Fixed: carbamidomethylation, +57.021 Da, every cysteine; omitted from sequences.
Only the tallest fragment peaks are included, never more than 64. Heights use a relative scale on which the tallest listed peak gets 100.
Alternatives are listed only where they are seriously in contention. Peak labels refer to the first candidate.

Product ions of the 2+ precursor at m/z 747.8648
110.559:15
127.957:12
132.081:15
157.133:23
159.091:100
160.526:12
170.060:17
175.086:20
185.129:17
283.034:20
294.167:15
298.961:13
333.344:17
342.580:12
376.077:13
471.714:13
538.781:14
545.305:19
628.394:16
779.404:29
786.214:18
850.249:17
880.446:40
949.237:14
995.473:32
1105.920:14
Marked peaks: 157.133 a2 | 159.091 imm. W | 185.129 b2 | 545.305 y4 | 779.404 y6 | 880.446 y7 | 995.473 y8
ID: ALWEDTSFQLER
Reliability: probable, 90%
Modified residues: none
Elemental formula: C67H99N17O22
Precursor mass error: -0.0 ppm
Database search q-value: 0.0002
Protein match: Phosphoribosylformylglycinamidine synthase (PFAS, A0A671VX58)
Observed mass: 1493.715 Da
Order not shown by the fragments: A1-L2, W3-E4, S7-F8, Q9-R12

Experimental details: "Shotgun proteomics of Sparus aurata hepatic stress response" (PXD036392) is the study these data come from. The sample is from Sparus aurata. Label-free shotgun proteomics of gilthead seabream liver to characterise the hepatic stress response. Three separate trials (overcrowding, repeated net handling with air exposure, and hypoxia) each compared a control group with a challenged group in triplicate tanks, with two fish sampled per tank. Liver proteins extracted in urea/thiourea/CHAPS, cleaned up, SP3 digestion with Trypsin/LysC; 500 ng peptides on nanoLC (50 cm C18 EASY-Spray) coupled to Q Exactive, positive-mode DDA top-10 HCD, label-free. Experimental condition: material: liver; trial: hypoxia; time: 48 h. Digestion was done with trypsin. Which instrument? Q Exactive.